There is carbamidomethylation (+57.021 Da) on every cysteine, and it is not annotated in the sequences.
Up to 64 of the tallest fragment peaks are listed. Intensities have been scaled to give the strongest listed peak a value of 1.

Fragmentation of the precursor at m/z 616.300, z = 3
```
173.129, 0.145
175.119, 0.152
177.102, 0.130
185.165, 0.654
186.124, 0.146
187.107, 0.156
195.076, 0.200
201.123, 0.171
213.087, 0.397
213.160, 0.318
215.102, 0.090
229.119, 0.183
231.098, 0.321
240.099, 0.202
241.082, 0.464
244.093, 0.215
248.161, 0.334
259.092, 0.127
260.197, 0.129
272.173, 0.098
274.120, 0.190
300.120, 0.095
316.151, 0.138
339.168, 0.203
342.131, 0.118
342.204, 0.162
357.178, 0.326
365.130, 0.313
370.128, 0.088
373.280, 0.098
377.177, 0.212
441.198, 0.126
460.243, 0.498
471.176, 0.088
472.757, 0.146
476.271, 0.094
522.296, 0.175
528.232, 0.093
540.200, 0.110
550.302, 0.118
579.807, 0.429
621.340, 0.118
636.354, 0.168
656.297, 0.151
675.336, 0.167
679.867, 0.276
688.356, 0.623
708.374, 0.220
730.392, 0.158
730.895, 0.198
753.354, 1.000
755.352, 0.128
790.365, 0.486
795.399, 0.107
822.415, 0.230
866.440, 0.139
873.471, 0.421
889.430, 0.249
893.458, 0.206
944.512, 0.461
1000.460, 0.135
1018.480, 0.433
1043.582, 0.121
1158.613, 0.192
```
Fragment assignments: 248.161 = y2 +TK, 476.271 = y4 +EV, 688.356 = y6 +PN(deam), 873.471 = y8 +GK, 944.512 = y9 +A, 472.757 = y9++, 1043.582 = y10 +V, 522.296 = y10++, 1158.613 = y11 +D, 579.807 = y11++, 636.354 = y12++ +I, 679.867 = y13++ +S, 730.392 = y14++ +T, 259.092 = b2 +EE, 241.082 = b2-H2O, 370.128 = b3-H2O, 471.176 = b4-H2O, 231.098 = a2, 316.151 = int SID, 342.131 = int PN(deam)E, 441.198 = int PN(deam)EV, 730.895 = y14++ iso1
Hits:
#1 EEETSIDVAGKPN(deam)EVTK (95%)
PTMs: deamidation on N13; Monoisotopic mass: 1845.8844 Da; Matched intensity: 35%; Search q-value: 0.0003; From protein: Monocarboxylate transporter 1 (SLC16A1, P53985); Position in protein: 463-479; Taxon: Homo sapiens; Stretches of unproven order: G10-K11, P12-N13, E14-V15, T16-K17

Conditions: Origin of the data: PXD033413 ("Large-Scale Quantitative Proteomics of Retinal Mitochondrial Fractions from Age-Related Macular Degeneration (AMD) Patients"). This sample is of Homo sapiens origin. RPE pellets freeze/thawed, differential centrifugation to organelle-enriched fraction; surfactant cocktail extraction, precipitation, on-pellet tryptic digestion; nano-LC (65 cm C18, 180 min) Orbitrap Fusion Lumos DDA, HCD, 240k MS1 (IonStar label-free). Conditions of this sample: material: retinal pigment epithelium, organelle-enriched fraction; clinical group: early AMD (Minnesota Grading System stage 2). Proteins were subjected to digestion with trypsin. Acquired on Orbitrap Fusion Lumos.